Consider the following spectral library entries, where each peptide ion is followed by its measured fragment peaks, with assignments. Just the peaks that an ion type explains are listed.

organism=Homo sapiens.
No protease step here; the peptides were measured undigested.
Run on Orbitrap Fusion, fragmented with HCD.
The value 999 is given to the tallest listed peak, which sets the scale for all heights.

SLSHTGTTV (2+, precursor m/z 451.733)
mass_to_charge = 86.096, ab = 534, assignment = immonium L/I
mass_to_charge = 110.071, ab = 538, assignment = immonium H
mass_to_charge = 118.086, ab = 652, assignment = y_1+
mass_to_charge = 159.076, ab = 48, assignment = internal-TG
mass_to_charge = 173.128, ab = 999, assignment = a_2+
mass_to_charge = 197.103, ab = 77, assignment = internal-SH-CO
mass_to_charge = 201.123, ab = 295, assignment = b_2+
mass_to_charge = 219.134, ab = 362, assignment = y_2+
mass_to_charge = 225.098, ab = 301, assignment = internal-SH
mass_to_charge = 239.114, ab = 94, assignment = internal-HT
mass_to_charge = 326.146, ab = 115, assignment = internal-SHT
mass_to_charge = 384.188, ab = 199, assignment = b_8-H2O++
mass_to_charge = 393.193, ab = 101, assignment = b_8++
mass_to_charge = 397.220, ab = 58, assignment = a_4+
mass_to_charge = 425.215, ab = 96, assignment = b_4+
mass_to_charge = 442.727, ab = 190, assignment = precursor-H2O++
mass_to_charge = 526.261, ab = 89, assignment = b_5+
mass_to_charge = 583.284, ab = 60, assignment = b_6+
mass_to_charge = 666.320, ab = 234, assignment = b_7-H2O+
mass_to_charge = 684.331, ab = 315, assignment = b_7+
mass_to_charge = 702.342, ab = 501, assignment = y_7+
mass_to_charge = 767.367, ab = 275, assignment = b_8-H2O+
mass_to_charge = 785.379, ab = 445, assignment = b_8+
Reliability: 99%

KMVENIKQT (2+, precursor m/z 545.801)
mass_to_charge = 84.045, ab = 114, assignment = immonium E-H2O
mass_to_charge = 84.081, ab = 999, assignment = immonium K-NH3
mass_to_charge = 86.097, ab = 103, assignment = immonium L/I
mass_to_charge = 87.056, ab = 31, assignment = immonium N
mass_to_charge = 101.071, ab = 178, assignment = immonium Q
mass_to_charge = 101.108, ab = 45, assignment = a_1+
mass_to_charge = 104.053, ab = 45, assignment = immonium M
mass_to_charge = 120.066, ab = 63, assignment = y_1+
mass_to_charge = 230.115, ab = 281, assignment = y_2-H2O+
mass_to_charge = 231.099, ab = 166, assignment = y_2-NH3+
mass_to_charge = 243.117, ab = 50, assignment = b_2-NH3+
mass_to_charge = 248.126, ab = 103, assignment = y_2+
mass_to_charge = 260.143, ab = 43, assignment = b_2+
mass_to_charge = 343.164, ab = 125, assignment = internal-VEN
mass_to_charge = 356.230, ab = 28, assignment = internal-NIK
mass_to_charge = 357.178, ab = 34, assignment = internal-ENI
mass_to_charge = 359.213, ab = 56, assignment = b_3+
mass_to_charge = 376.221, ab = 99, assignment = y_3+
mass_to_charge = 456.246, ab = 38, assignment = internal-VENI
mass_to_charge = 474.204, ab = 46, assignment = internal-MVEN
mass_to_charge = 477.269, ab = 68, assignment = b_8-H2O++
mass_to_charge = 486.275, ab = 123, assignment = b_8++
mass_to_charge = 489.305, ab = 40, assignment = y_4+
mass_to_charge = 536.799, ab = 74, assignment = precursor-H2O++
mass_to_charge = 537.294, ab = 130, assignment = precursor-NH3++
mass_to_charge = 585.275, ab = 114, assignment = b_5-NH3+
mass_to_charge = 602.299, ab = 54, assignment = b_5+
mass_to_charge = 687.391, ab = 102, assignment = a_6+
mass_to_charge = 698.360, ab = 100, assignment = b_6-NH3+
mass_to_charge = 715.385, ab = 224, assignment = b_6+
mass_to_charge = 831.464, ab = 108, assignment = y_7+
mass_to_charge = 843.480, ab = 295, assignment = b_7+
mass_to_charge = 945.474, ab = 49, assignment = y_8-NH3+
mass_to_charge = 962.508, ab = 93, assignment = y_8+
Reliability: 99%